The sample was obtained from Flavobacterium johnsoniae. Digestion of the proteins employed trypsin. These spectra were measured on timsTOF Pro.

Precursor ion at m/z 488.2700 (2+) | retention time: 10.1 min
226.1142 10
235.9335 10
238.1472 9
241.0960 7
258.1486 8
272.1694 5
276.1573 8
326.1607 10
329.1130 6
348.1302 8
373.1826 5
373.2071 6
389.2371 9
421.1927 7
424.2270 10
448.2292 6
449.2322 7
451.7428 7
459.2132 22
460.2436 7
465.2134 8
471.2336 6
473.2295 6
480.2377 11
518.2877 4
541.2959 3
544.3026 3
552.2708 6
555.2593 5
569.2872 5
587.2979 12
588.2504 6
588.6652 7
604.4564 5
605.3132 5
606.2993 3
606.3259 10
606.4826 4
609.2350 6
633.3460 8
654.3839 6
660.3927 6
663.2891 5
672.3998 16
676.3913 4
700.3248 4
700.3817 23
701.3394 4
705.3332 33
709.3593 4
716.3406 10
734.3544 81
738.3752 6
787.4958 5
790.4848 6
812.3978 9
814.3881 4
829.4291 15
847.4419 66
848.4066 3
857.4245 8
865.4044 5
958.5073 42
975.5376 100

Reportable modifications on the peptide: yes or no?
No, there is none to report.

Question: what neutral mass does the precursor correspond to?
974.525 Da. Working: subtract the proton mass 1.00728 from the m/z, then multiply by 2.

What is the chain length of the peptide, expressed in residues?
Length: 8 residues.

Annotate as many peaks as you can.
| m/z | ion |
|---|---|
| 975.5376 | p |
| 734.3544 | y6 |
| 847.4419 | y7 |
| 700.3817 | b6 |
| 829.4291 | b7 |
| 587.2979 | b5 |
| 424.2270 | y7++ |
| 716.3406 | y6-H2O |
| 812.3978 | b7-NH3 |
| 389.2371 | y3 |
| 276.1573 | y2 |
| 258.1486 | y2-H2O |
| 605.3132 | y5 |
| 569.2872 | b5-H2O |
| 518.2877 | y4 |

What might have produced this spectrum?
KIESEIEK, probability 0.99

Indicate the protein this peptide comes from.
DUF58 domain-containing protein (SAMN05444388_101599, A0A1M5GWH3), residues 2 to 9; the same sequence is also encoded elsewhere (other genes: 1).